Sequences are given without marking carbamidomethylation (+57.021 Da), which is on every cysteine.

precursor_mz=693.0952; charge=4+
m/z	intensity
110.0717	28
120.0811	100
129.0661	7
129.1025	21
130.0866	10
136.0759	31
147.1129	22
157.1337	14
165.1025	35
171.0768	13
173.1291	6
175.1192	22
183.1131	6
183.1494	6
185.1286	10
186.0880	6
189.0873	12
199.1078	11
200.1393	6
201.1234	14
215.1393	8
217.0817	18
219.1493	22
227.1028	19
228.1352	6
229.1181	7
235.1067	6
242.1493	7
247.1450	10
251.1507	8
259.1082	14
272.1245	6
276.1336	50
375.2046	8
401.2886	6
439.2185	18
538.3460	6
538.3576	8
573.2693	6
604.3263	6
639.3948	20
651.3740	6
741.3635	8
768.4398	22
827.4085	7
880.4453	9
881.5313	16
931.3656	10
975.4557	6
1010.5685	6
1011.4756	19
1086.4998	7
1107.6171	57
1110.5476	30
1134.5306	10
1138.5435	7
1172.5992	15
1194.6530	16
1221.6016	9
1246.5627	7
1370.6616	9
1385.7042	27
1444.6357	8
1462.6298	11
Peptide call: TDTSN[Deamidated]HHHIFVGDLSPEIETHILR (strong)
Modifications: deamidation on N5
Monoisotopic mass: 2768.3518 Da
Share of listed intensity explained: 38%
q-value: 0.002
Stretches of unproven order: T1-D2, T3-H8, I9-D13
Interpreted peaks: 175.1192 (y1); 401.2886 (y3); 538.3460 (y4); 639.3948 (y5); 768.4398 (y6); 881.5313 (y7); 1010.5685 (y8); 1107.6171 (y9); 1194.6530 (y10); 217.0817 (b2); 931.3656 (b8); 1462.6298 (b13); 1444.6357 (b13-H2O); 189.0873 (a2); 272.1245 (internal VGD); 110.0717 (imm H); 120.0811 (imm F)

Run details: Organisms in this study: Spodoptera frugiperda and Trichoplusia ni. For digestion, trypsin was used. Fragments with a clear isotope pattern were recalculated as singly charged ions.